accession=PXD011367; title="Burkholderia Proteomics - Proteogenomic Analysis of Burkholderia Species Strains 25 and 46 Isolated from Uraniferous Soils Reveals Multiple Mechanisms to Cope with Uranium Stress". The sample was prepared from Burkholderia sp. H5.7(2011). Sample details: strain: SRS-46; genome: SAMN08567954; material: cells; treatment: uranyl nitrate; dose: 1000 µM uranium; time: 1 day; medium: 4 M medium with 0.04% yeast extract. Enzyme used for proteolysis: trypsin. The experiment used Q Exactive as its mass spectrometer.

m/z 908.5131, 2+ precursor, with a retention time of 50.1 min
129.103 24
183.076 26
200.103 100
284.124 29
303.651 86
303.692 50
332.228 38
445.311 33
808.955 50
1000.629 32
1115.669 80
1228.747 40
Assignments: 129.103 -> y1-H2O, 183.076 -> b2-NH3, 200.103 -> b2, 284.124 -> b3-NH3, 332.228 -> y2, 445.311 -> y3, 808.955 -> y14++, 1000.629 -> y8, 1115.669 -> y9, 1228.747 -> y10
Best hit: AQTGETLDTLLEVIK(+57.02)K 0.40